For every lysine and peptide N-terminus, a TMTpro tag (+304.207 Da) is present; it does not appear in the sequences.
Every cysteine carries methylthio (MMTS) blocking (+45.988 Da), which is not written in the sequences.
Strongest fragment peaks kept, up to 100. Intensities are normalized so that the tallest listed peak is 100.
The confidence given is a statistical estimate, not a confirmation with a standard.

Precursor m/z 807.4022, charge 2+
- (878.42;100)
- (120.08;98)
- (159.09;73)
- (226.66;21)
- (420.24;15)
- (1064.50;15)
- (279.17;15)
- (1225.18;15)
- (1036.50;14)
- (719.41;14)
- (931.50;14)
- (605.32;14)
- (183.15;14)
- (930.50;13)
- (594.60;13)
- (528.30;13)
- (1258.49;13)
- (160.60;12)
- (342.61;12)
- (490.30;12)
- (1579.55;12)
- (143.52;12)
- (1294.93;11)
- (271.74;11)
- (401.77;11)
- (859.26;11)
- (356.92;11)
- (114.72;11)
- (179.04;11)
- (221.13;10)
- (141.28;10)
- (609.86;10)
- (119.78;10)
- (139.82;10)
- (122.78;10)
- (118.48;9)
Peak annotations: 279.17 -> y(2) +FL | 490.30 -> b(2) +QG | 605.32 -> b(3) +D | 878.42 -> b(6) +TGD | 1064.50 -> b(7) +W | 1036.50 -> a(7) | 120.08 -> immonium F | 159.09 -> immonium W
Best hit: QGDTGDWIGTFL
Estimated confidence: low, 60%
Next best: other - low, 40%

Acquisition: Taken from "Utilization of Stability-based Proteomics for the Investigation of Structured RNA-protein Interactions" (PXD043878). The biological source of the sample is Homo sapiens. The sample: strain: LNCaP; material: nuclear lysate. Digestion of the proteins employed trypsin. The peptide ions were fragmented by HCD; the mass spectrometer was Orbitrap Exploris 480.